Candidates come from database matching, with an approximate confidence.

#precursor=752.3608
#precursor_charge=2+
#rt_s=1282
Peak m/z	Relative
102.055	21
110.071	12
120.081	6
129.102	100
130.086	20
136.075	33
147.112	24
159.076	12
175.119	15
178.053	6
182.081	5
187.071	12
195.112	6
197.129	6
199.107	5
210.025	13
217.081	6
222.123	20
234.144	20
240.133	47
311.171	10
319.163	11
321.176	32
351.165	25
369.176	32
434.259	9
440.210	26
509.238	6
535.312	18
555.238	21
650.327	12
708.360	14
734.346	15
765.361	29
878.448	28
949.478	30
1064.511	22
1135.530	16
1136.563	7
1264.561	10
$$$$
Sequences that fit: {"(-17.03)-QKEADAIDDTLSSK": "99%"}
Chemical formula: C62H102N16O27; Explained intensity: 76%; Bonds covered: 12 of 13; Measured neutral mass: 1502.707 Da; Residues whose order the peaks leave open: Q1-K2
Fragment annotation:
- y1-H2O, 129.102
- b2, 240.133
- y3, 321.176
- b3, 369.176
- y9, 949.478
- y7, 765.361
- y8, 878.448
- b4, 440.210
- b3-H2O, 351.165
- y1, 147.112
- y10, 1064.511
- imm E, 102.055
- b5, 555.238
- b2-H2O, 222.123
- y2, 234.144
- y1-NH3, 130.086
- y5, 535.312
- y11, 1135.530
- y6, 650.327
- int. AD-CO, 159.076
- int. AD, 187.071
- y4, 434.259
- int. DT, 217.081

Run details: organism=Homo sapiens. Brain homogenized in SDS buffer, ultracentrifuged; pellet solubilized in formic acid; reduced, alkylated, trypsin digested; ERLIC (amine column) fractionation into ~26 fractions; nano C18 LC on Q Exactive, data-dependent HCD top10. Conditions of this sample: run type: fraction series; material: post-mortem brain tissue; clinical group: dementia; fraction: ERLIC fraction 17. The protease here was trypsin. Fragmentation used: HCD.